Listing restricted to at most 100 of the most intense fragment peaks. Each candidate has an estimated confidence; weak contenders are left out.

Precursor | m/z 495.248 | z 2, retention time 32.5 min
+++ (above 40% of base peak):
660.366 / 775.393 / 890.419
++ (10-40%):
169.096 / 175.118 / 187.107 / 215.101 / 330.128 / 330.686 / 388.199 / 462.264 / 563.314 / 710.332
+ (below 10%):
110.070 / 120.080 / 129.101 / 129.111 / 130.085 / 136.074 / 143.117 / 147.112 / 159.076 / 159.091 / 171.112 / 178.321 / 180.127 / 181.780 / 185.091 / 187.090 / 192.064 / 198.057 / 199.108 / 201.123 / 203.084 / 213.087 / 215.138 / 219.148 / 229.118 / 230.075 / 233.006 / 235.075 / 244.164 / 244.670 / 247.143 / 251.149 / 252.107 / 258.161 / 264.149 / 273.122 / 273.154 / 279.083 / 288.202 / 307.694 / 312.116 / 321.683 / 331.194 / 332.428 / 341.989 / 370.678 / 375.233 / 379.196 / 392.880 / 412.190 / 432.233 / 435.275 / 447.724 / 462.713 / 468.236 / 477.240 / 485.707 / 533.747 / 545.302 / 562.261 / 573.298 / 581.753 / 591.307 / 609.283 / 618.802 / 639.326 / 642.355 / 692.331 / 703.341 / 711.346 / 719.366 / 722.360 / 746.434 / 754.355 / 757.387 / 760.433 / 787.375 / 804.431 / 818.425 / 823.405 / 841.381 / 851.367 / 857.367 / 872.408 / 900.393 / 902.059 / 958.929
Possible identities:
- VDDPTSSLR (0.99)
PTMs: none
Elemental formula: C40H68N12O17
Calculated mass: 988.4825 Da
Intensity explained: 60%
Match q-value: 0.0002
Neutral mass: 988.481 Da
Order not shown by the fragments: none
Labelled peaks:
- y6, 660.37
- y7, 775.39
- y8, 890.42
- y6++, 330.69
- b2, 215.10
- y5, 563.31
- b3, 330.13
- a2, 187.11
- y4, 462.26
- y1, 175.12
- y7++, 388.20
- y3, 375.23
- PT-CO internal, 171.11
- y7-H2O, 757.39
- y7-H2O++, 379.20
- y6-H2O, 642.36
- y2, 288.20
- DP-CO internal, 185.09
- y8-H2O, 872.41
- SL internal, 201.12
- y5-H2O++, 273.15
- y6-H2O++, 321.68
- y5-H2O, 545.30
- PT internal, 199.11
- b3-H2O, 312.12
- DP internal, 213.09

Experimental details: The study covers Yarrowia lipolytica and Rhodotorula toruloides. Experimental condition: strain: IFO0880; material: cells; method: label-free data-dependent acquisition, Orbitrap Fusion Lumos. The peptides come from proteins digested with trypsin. The fragments were produced by HCD.